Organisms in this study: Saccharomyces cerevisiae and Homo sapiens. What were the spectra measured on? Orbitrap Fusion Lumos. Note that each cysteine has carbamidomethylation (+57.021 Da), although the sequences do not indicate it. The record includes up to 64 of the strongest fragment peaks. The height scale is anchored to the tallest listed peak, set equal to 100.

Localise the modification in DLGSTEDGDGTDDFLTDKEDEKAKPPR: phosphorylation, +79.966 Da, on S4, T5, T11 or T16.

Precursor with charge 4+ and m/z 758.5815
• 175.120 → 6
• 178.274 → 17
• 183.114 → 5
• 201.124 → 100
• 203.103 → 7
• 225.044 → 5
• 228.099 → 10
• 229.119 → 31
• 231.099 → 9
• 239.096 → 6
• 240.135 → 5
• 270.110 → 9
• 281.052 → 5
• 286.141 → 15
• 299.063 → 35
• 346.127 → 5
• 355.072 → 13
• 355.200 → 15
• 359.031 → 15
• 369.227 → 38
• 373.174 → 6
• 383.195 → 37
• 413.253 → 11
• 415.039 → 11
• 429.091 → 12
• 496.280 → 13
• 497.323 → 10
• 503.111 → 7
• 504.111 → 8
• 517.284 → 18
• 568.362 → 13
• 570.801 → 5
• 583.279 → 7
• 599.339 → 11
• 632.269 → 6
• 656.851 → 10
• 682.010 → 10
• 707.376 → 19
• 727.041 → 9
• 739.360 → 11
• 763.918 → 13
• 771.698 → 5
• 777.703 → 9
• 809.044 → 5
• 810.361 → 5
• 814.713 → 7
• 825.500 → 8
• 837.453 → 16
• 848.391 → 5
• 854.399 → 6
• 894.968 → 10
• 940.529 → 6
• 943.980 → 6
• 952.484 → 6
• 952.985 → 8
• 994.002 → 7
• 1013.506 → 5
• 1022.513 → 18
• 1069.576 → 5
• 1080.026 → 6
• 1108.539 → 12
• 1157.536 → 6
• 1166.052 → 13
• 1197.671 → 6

Agreement with y12(2+) at 707.376, y13(2+) at 763.918 and y14(2+) at 837.453 is found for T11 but not for T16. The assignment to T11 agrees with y21(3+) at 810.361 and y20(2+) at 1157.536, while the assignment to T5 does not. The signal assigned to b4 at 373.174, y21(3+) at 810.361 and y20(2+) at 1157.536 is compatible with T11 and not with S4. The peptide is DLGSTEDGDGT(ph)DDFLTDKEDEKAKPPR; the site is T11.

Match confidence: secure
Peaks accounted for:
mz,ion
175.120,y1
201.124,a2
203.103,TE-28 internal
229.119,b2
231.099,TE internal
286.141,b3
346.127,TED internal
369.227,y3
373.174,b4
413.253,y7(2+)
497.323,y4
568.362,y5
599.339,y10(2+)
656.851,y11(2+)
707.376,y12(2+)
763.918,y13(2+)
810.361,y21(3+)
825.500,y7
837.453,y14(2+)
894.968,y15(2+)
940.529,y8
952.484,y16(2+)
952.985,y16(2+) isotope
994.002,y17-98(2+)
1022.513,y18-98(2+)
1069.576,y9
1080.026,y19-98(2+)
1108.539,y20-98(2+)
1157.536,y20(2+)
1166.052,y21-98(2+)
1197.671,y10